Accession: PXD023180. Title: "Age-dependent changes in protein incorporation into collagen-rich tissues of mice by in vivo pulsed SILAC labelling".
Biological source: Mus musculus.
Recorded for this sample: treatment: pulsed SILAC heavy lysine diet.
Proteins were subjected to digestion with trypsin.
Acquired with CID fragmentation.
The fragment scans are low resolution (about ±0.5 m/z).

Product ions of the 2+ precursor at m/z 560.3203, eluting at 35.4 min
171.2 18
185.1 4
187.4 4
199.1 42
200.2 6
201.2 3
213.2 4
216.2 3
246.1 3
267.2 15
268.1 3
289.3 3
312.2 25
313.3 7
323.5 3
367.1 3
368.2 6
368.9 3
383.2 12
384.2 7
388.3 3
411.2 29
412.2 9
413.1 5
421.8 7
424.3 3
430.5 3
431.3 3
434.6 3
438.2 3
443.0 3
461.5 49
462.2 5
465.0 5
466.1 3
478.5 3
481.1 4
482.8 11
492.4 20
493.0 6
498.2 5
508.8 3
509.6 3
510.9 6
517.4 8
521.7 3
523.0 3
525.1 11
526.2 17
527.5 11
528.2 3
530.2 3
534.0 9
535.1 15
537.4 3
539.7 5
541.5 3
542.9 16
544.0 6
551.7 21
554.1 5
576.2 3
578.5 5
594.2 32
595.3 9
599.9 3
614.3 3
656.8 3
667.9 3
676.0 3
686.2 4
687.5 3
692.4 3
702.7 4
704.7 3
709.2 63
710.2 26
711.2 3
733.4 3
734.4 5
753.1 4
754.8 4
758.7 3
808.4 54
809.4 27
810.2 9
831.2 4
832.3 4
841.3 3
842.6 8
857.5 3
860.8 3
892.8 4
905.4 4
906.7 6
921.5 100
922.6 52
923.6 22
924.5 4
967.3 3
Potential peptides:
1. VVIVDPETNK[Label:13C(6)], high
Formula: C43[13C]6H84N12O17
Monoisotopic mass: 1118.6279 Da
Precursor error: -1.6 ppm
Matched intensity: 59%
Protein match: Desmoplakin (Dsp, E9Q557)
Residues: 2478-2487
Species: Mus musculus
Measured neutral mass: 1118.626 Da
Order not shown by the fragments: P6-E7, N9-K10
Annotated peaks:
y2+: 267.2
y3+: 368.2
y5+: 594.2
y6+: 709.2
y7+: 808.4
y8+: 921.5
y8++: 461.5
b2+: 199.1
b3+: 312.2
b4+: 411.2
b5+: 526.2
b7-H2O+: 734.4
a2+: 171.2
a4+: 383.2
b4+ M+1: 412.2
y5+ M+1: 595.3
y6+ M+1: 710.2
y7+ M+1: 809.4
y8+ M+1: 922.6